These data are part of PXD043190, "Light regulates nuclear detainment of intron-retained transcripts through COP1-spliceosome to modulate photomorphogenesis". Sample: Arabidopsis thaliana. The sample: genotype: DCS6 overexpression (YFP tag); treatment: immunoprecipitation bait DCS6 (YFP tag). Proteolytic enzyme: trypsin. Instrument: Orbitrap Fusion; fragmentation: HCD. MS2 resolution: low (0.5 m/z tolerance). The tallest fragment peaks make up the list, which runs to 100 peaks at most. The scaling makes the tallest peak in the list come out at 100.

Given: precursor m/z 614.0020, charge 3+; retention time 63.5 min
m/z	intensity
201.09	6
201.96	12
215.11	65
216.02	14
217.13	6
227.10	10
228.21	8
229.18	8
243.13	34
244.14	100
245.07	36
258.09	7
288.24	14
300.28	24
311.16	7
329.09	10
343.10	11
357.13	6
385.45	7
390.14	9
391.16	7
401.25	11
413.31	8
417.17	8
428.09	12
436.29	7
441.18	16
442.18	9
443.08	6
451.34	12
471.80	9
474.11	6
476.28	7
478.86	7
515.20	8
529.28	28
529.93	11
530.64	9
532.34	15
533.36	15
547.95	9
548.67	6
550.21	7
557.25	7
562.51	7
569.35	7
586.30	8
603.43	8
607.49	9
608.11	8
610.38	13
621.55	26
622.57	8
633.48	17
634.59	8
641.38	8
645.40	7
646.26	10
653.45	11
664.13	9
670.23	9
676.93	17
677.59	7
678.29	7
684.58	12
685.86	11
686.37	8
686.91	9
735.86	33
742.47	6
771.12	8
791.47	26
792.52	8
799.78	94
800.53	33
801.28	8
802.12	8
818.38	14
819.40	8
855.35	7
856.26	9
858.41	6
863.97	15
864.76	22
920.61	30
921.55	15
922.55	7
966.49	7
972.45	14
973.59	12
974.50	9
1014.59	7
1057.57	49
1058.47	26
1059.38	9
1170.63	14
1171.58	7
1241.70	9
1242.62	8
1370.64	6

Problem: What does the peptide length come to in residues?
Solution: The peptide is 16 residues long.

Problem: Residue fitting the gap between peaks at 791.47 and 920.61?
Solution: The match is glutamate (E): gap 129.14, residue mass 129.04.

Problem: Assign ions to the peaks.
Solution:
y2 288.24
y3 451.34
y6 791.47
y7 920.61
y8 1057.57
y8++ 529.28
y9 1170.63
y9++ 586.30
y10 1241.70
y10++ 621.55
y11 1370.64
y11++ 685.86
y12++ 735.86
y13++ 771.12
y14++ 799.78
y15++ 863.97
b2 243.13
b7 670.23
y11-H2O++ 676.93
a2 215.11
b3 or b6++ 300.28
precursor-H2O+++ 608.11
y6 13C 792.52
y7 13C 921.55
y8 13C 1058.47
y9 13C 1171.58
y10 13C 1242.62

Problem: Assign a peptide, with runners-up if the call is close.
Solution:
* LEGAVEAIHENLIYLR (confidence 0.85)
* LEGAVEAIHENILYLR (confidence 0.10)

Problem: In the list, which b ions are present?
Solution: b2 and b7.

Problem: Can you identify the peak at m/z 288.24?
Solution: m/z 288.24 = y2; the last 2 residues (LR), charge 1+.

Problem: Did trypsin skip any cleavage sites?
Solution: No missed cleavages.

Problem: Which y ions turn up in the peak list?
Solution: y2, y3, y6, y7, y8, y9, y10, y11, y12, y13, y14 and y15.